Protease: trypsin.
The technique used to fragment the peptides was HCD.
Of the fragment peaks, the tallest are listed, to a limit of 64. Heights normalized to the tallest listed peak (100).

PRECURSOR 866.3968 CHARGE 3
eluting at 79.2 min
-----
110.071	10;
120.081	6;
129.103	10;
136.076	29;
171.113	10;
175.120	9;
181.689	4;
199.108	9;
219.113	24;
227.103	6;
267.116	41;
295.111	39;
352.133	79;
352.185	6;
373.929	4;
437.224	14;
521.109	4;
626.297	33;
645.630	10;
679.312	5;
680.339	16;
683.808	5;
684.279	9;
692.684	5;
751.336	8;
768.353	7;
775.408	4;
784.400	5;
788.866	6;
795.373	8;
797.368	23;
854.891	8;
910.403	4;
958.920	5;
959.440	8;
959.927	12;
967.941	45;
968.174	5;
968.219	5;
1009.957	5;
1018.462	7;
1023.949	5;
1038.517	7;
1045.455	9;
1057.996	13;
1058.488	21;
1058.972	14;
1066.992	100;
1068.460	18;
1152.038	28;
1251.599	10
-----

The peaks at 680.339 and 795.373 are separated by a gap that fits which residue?
The gap comes to 115.034. The residue that fits is asparagine (N) with deamidation, residue mass 115.027.

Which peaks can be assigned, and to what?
[(175.120, "y1 +R"), (680.339, "y6"), (795.373, "y7 +N(deam)"), (1251.599, "y10 +HYR"), (626.297, "y10^2"), (683.808, "y11^2 +D"), (797.368, "y13^2 +NL"), (854.891, "y14^2 +D"), (967.941, "y16^2 +PE"), (1018.462, "y17^2 +T"), (1066.992, "y18^2 +P"), (1152.038, "y20^2 +GL"), (295.111, "b2 +YM"), (352.133, "b3 +G"), (959.440, "b16^2"), (788.866, "y13-NH3^2"), (910.403, "y15-H2O^2"), (958.920, "y16-H2O^2"), (1009.957, "y17-NH3^2"), (1057.996, "y18-H2O^2"), (1058.488, "y18-NH3^2"), (267.116, "a2"), (171.113, "int GL"), (199.108, "int PT"), (227.103, "int PE"), (684.279, "int PEDNLD"), (110.071, "H immonium"), (136.076, "Y immonium")]

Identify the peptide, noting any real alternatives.
YMGLPTPEDNLDHYRN(deam)STVMSR
Confidence in the match: confident

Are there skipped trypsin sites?
1 missed, following R15.

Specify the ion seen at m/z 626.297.
The ion observed at m/z 626.297 is y10^2. It represents the last 10 residues (HYRNSTVMSR), charge 2+.

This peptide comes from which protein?
Dipeptidyl peptidase 4 (DPP4, P27487), residues 670 to 691.